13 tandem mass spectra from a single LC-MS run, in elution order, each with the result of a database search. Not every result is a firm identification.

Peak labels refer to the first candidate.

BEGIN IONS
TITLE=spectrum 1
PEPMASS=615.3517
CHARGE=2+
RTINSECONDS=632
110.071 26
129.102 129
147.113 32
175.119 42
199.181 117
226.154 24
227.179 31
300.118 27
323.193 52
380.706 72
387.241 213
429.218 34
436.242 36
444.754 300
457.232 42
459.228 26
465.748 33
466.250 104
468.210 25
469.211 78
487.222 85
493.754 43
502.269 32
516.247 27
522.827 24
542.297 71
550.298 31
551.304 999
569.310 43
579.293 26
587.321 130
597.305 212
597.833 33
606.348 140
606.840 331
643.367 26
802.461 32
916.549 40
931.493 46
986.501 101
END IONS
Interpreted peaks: y1-H2O at 129.10, y1 at 147.11, a2 at 199.18, b2 at 227.18, y6^2 at 387.24, y7-NH3^2 at 436.24, y7^2 at 444.75, b4 at 457.23, y8-NH3^2 at 493.75, y8^2 at 502.27, b9^2 at 542.30, y9-NH3^2 at 550.30, p-H2O^2 at 606.35, p-NH3^2 at 606.84, y5-NH3 at 643.37, y8-NH3 at 986.50
Rank 1: LIDDLNSRRK
ID confidence: probable
Alternative assignments: none close
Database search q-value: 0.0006 | Observed mass: 1228.689 Da | Residues whose order the peaks leave open: L5-R9

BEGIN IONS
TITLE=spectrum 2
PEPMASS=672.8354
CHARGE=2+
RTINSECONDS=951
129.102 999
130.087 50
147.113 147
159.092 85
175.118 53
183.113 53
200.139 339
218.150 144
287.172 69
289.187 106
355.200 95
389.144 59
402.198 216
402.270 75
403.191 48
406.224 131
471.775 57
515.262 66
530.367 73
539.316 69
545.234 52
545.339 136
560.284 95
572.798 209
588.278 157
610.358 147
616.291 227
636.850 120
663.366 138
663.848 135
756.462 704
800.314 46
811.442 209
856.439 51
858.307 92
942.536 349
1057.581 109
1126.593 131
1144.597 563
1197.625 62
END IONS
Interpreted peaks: y1 at 175.12, b2-H2O at 183.11, y7^2 at 406.22, y9^2 at 515.26, y5 at 545.34, y11^2 at 616.29, b7 at 800.31, y7 at 811.44
Rank 1: LSDSMHEGTVLR
ID confidence: probable
Alternative assignments: none close
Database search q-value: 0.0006 | Observed mass: 1343.656 Da | Residues whose order the peaks leave open: S2-D3, S4-M5, H6-E7, G8-L11
Another precursor seems to contribute: AKSDWPEKLAAK, charge 2, m/z 672.37; its peaks: y1 at 147.11, b2 at 200.14, y2 at 218.15, b3 at 287.17, y3 at 289.19, b4 at 402.20, y4 at 402.27, y5 at 530.37, b5 at 588.28, y7 at 756.46, y8 at 942.54, b10 at 1126.59, y10 at 1144.60, b11 at 1197.63

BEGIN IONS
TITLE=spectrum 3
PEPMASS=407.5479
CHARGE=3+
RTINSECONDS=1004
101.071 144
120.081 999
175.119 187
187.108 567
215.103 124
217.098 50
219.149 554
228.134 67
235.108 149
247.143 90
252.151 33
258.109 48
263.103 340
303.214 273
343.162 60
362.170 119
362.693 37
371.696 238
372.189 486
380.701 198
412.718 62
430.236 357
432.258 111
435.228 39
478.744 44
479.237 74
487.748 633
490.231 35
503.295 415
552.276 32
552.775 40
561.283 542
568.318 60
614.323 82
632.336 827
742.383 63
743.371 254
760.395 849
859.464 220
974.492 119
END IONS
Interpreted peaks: Imm-Q at 101.07, Imm-F at 120.08, y1 at 175.12, internal DV-CO at 187.11, internal DV at 215.10, a2 at 219.15, internal VQ at 228.13, internal FD-CO at 235.11, b2 at 247.14, y4^2 at 252.15, internal QE at 258.11, internal FD at 263.10, y2 at 303.21, internal DVQ at 343.16, b3 at 362.17, y6-H2O^2 at 371.70, y6-NH3^2 at 372.19, y6^2 at 380.70, y7^2 at 430.24, y3 at 432.26, y8-H2O^2 at 478.74, y8-NH3^2 at 479.24, y8^2 at 487.75, internal FDVQ at 490.23, y4 at 503.30, y9-H2O^2 at 552.28, y9-NH3^2 at 552.78, y9^2 at 561.28, y5-H2O at 614.32, y5 at 632.34, y6-H2O at 742.38, y6-NH3 at 743.37, y6 at 760.40, y7 at 859.46, y8 at 974.49
Rank 1: VFDVQEAEKR
ID confidence: confident
Alternative assignments: none close
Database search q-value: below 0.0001 | Observed mass: 1219.622 Da | Residues whose order the peaks leave open: none

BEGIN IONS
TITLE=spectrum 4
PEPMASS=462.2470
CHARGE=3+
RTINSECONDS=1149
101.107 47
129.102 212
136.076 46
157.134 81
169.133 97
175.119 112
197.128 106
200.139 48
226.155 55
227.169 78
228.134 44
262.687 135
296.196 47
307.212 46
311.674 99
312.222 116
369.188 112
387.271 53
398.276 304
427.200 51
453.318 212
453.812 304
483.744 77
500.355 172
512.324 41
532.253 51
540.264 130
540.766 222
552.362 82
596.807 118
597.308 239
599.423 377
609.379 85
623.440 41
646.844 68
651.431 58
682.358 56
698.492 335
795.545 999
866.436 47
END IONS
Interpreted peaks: Imm-K at 101.11, Imm-Y at 136.08, y1 at 175.12, a2 at 200.14, b2 at 228.13, b10-H2O^2 at 596.81, b5 at 682.36, y7 at 866.44
Rank 1: LNYKYINAETR
ID confidence: probable
Alternative assignments: none close
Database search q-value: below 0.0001 | Observed mass: 1383.719 Da | Residues whose order the peaks leave open: L1-N2, Y3-K4, I6-T10
Another precursor seems to contribute: KPVVLVIR, charge 2, m/z 462.32; its peaks: b2 at 226.16, y3 at 387.27, y4 at 500.36, y5 at 599.42, y6 at 698.49, y7 at 795.55

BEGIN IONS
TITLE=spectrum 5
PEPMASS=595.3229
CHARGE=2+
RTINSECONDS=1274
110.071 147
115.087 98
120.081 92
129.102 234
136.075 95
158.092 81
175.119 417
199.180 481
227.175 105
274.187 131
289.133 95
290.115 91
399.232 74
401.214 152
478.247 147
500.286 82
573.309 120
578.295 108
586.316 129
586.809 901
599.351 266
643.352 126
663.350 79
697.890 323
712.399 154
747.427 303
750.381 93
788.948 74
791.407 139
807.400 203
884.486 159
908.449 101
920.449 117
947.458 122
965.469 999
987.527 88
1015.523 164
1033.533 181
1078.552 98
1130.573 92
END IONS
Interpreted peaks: y1-NH3 at 158.09, y1 at 175.12, y2-NH3 at 289.13, b3 at 399.23, y4 at 478.25, p-H2O^2 at 586.32, p-NH3^2 at 586.81, b6 at 712.40, y7 at 791.41, b8 at 884.49, y8 at 920.45, a9 at 987.53, b9 at 1015.52, y9 at 1033.53
Rank 1: RLEALETAMR
ID confidence: confident
Alternative assignments: none close
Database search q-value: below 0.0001 | Observed mass: 1188.631 Da | Residues whose order the peaks leave open: A4-E6, T7-A8

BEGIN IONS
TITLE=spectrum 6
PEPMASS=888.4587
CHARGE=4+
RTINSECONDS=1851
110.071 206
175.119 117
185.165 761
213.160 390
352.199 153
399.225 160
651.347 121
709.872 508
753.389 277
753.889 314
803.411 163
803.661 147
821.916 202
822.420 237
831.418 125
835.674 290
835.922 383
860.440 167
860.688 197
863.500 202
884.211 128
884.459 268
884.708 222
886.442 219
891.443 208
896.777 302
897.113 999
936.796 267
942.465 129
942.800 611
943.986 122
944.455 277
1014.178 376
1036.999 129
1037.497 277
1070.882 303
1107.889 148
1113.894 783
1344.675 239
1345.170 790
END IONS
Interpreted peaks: Imm-H at 110.07, y1 at 175.12, a2 at 185.17, b2 at 213.16, internal TLH at 352.20, b4 at 399.23, y12^2 at 709.87, y13^2 at 753.39, y13^2 isotope at 753.89, y14^2 at 821.92, y14^2 isotope at 822.42, b8 at 863.50, y15^2 at 886.44, y22^3 at 896.78, y23^3 at 942.47, y17^2 at 1037.00, y17^2 isotope at 1037.50, y22^2 at 1344.68
Rank 1: LVEGITLHPIYNKWDEHSPVMPAGQFPYRR
ID confidence: probable
Alternative assignments: none close
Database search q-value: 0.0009 | Observed mass: 3549.806 Da | Residues whose order the peaks leave open: L1-V2, E3-G4, I5-L7, P9-K13, W14-D15, P19-R29

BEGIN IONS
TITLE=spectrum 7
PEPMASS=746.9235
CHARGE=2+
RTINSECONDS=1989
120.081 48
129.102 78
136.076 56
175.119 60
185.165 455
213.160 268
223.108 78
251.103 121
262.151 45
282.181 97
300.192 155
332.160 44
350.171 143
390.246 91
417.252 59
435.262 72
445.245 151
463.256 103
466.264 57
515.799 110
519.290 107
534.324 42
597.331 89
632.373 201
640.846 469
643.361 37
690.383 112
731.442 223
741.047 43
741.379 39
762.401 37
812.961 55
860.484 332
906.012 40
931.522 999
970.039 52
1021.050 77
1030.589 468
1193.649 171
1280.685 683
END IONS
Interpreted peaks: Imm-Y at 136.08, y1 at 175.12, a2 at 185.17, b2 at 213.16, internal SY-CO at 223.11, internal SY at 251.10, y2 at 262.15, b3-H2O at 282.18, b3 at 300.19, internal VSY-H2O at 332.16, internal VSY at 350.17, y3 at 390.25, a4 at 435.26, b4-H2O at 445.25, b4 at 463.26, y8^2 at 466.26, y9^2 at 515.80, y4 at 519.29, y10^2 at 597.33, y5 at 632.37, y11^2 at 640.85, y12^2 at 690.38, y6 at 731.44, b7 at 762.40, y7 at 860.48, y8 at 931.52, y9 at 1030.59, y10 at 1193.65, y11 at 1280.69
Rank 1: LVSYVAEVLEKSR
ID confidence: confident
Alternative assignments: none close
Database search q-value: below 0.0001 | Observed mass: 1491.832 Da | Residues whose order the peaks leave open: none

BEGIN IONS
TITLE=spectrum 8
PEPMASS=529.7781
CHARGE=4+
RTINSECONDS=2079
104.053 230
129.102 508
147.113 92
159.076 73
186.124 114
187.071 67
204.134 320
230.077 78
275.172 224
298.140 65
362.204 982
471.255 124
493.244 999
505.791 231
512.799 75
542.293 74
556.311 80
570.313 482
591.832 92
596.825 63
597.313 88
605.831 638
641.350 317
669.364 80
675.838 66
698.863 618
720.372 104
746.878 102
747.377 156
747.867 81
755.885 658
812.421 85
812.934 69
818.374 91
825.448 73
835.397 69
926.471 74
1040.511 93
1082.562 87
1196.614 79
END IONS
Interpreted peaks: Imm-M at 104.05, y1-H2O at 129.10, y1 at 147.11, a2 at 159.08, y2-H2O at 186.12, b2 at 187.07, y2 at 204.13, internal DN at 230.08, y3 at 275.17, b3-NH3 at 298.14, y4 at 362.20, b5 at 471.26, y5 at 493.24, b10^2 at 505.79, b6 at 542.29, b11^2 at 570.31, b12-H2O^2 at 596.83, b12-NH3^2 at 597.31, b12^2 at 605.83, b13^2 at 641.35, b14^2 at 698.86, y7 at 720.37, b15-H2O^2 at 746.88, b15-NH3^2 at 747.38, b15^2 at 755.89, b16^2 at 812.42, y8-NH3 at 818.37, y8 at 835.40
Rank 1: GEKGVAARLQEAADNLMSAGK
ID confidence: confident
Alternative assignments: none close
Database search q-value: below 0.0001 | Observed mass: 2115.083 Da | Residues whose order the peaks leave open: G1-E2, K3-V5, A7-Q10

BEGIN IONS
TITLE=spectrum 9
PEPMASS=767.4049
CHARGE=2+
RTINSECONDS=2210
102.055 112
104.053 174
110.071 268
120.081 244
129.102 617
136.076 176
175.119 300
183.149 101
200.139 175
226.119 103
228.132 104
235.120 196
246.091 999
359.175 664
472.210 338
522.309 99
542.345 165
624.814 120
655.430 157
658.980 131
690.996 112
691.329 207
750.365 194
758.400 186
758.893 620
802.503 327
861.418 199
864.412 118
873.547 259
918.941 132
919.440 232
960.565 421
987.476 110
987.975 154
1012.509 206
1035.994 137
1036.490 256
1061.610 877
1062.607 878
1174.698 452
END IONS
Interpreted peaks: Imm-E at 102.06, Imm-F at 120.08, y1 at 175.12, b4 at 472.21, y4 at 522.31, p-H2O^2 at 758.40, p-NH3^2 at 758.89, b10 at 1012.51, y10 at 1062.61
Rank 1: RAEDAAGLVELFSR
ID confidence: possible
Alternative assignments: none close
Observed mass: 1532.795 Da
Another precursor seems to contribute: MNIITSAFLAARPK, charge 2, m/z 766.94; its peaks: b2 at 246.09, b3 at 359.18, y5 at 542.35, y6 at 655.43, y9 at 960.57, y10 at 1061.61, y11 at 1174.70

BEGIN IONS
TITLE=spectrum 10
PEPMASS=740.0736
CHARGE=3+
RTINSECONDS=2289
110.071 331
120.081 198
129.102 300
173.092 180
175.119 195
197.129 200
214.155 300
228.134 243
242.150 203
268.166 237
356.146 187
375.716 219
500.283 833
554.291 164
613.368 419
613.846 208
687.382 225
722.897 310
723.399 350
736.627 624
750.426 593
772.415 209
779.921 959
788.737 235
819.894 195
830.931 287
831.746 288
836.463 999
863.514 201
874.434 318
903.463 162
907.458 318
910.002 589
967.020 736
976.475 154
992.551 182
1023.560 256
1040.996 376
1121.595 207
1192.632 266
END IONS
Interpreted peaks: Imm-F at 120.08, y1-H2O at 129.10, b2 at 173.09, b3-H2O at 268.17, internal PEE at 356.15, y10^2 at 613.85, y11^2 at 687.38, y12^2 at 722.90, y12^2 isotope at 723.40, y13^2 at 779.92, y14^2 at 836.46, y15^2 at 910.00, y16^2 at 967.02, y17^2 at 1023.56
Rank 1: ATLNFLNAFPEEIRLRGEK
ID confidence: probable
Alternative assignments: none close
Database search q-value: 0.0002 | Observed mass: 2217.199 Da | Residues whose order the peaks leave open: A1-T2, P10-K19

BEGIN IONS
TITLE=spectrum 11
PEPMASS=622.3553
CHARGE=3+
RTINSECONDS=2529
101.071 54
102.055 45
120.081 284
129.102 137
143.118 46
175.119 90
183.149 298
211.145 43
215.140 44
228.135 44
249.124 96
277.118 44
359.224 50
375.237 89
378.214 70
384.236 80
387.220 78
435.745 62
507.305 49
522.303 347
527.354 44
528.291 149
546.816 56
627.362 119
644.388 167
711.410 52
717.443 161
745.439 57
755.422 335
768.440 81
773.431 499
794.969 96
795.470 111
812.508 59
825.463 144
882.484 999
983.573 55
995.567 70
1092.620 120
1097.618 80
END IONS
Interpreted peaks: Imm-Q at 101.07, a1 at 102.06, Imm-F at 120.08, y1 at 175.12, internal PI-CO at 183.15, internal PI at 211.15, internal VQ at 228.14, a2 at 249.12, b2 at 277.12, y3 at 375.24, b6-H2O^2 at 378.21, internal RVQ at 384.24, b6^2 at 387.22, b7^2 at 435.75, y4 at 522.30, b4-H2O at 528.29, y10^2 at 546.82, b5-H2O at 627.36, a6 at 745.44, b6-H2O at 755.42, y6 at 768.44, b6 at 773.43, y14^2 at 794.97, y14^2 isotope at 795.47, y7 at 825.46, y8 at 882.48, b8 at 983.57, y9 at 995.57, y10 at 1092.62, b10 at 1097.62
Rank 1: EFIRVQPIGGFVFLSR
ID confidence: confident
Alternative assignments: none close
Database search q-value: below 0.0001 | Observed mass: 1864.044 Da | Residues whose order the peaks leave open: E1-F2, I3-Q6, F11-V12, L14-S15

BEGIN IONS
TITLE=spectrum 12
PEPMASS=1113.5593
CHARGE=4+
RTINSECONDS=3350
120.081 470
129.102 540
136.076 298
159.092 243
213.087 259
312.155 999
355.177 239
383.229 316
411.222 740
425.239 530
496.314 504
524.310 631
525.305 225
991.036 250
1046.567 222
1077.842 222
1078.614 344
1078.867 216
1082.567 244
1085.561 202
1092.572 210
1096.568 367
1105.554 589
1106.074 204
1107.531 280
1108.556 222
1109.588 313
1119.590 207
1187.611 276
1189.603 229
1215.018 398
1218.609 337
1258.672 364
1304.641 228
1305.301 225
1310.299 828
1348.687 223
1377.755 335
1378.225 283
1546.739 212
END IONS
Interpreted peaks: y1-H2O at 129.10, Imm-Y at 136.08, Imm-W at 159.09, b3 at 312.16, internal PAW at 355.18, a4 at 383.23, b4 at 411.22, internal PDVI at 425.24, a5 at 496.31, b5 at 524.31, y10 at 1187.61
Rank 1: VPDVIPAWLGLQAYGMKDLETADKYMTWATQNDQLQNVK
ID confidence: possible
Alternative assignments: none close
Observed mass: 4450.208 Da

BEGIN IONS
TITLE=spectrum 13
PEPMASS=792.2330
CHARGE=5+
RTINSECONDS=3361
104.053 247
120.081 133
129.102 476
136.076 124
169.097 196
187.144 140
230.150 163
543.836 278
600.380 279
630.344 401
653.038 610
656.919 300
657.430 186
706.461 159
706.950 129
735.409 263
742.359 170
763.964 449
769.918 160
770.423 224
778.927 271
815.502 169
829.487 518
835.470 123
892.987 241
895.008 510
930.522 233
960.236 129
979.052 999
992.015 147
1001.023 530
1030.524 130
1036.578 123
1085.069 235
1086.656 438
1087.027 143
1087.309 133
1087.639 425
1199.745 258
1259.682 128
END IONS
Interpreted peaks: Imm-M at 104.05, Imm-Y at 136.08, internal PA at 169.10, b2 at 230.15, y10^2 at 543.84, y11^2 at 600.38, b11^2 at 630.34, y18^3 at 653.04, y12^2 at 656.92, y13^2 at 706.46, b13^2 at 735.41, y14^2 at 763.96, b14-H2O^2 at 769.92, b14-NH3^2 at 770.42, b14^2 at 778.93, y7 at 815.50, y15^2 at 829.49, b15^2 at 835.47, b16^2 at 892.99, y16^2 at 895.01, y17^2 at 930.52, y18^2 at 979.05, b18-H2O^2 at 992.02, b18^2 at 1001.02, y19^2 at 1036.58, b20^2 at 1085.07, y10 at 1086.66, y11 at 1199.75, b11 at 1259.68
Rank 1: KTPGSPWKITYPLSLDTDPAMMDVLLGTLQKLTAVR
ID confidence: probable
Alternative assignments: none close
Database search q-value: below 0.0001 | Observed mass: 3956.129 Da | Residues whose order the peaks leave open: K1-T2, P3-Y11, P12-L13, G27-L29, Q30-R36

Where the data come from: The sample derives from Akkermansia muciniphila ATCC BAA-835. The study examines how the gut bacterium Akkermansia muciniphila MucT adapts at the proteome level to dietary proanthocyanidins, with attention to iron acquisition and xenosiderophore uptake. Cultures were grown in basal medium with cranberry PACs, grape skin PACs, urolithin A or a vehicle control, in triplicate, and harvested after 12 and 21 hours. Recorded for this sample: strain: MucT (ATCC BAA-835); material: cells; medium: basal medium; treatment: vehicle control; time: 12 h. Digestion of the proteins employed trypsin. Recorded with HCD fragmentation (instrument: Orbitrap Exploris 480).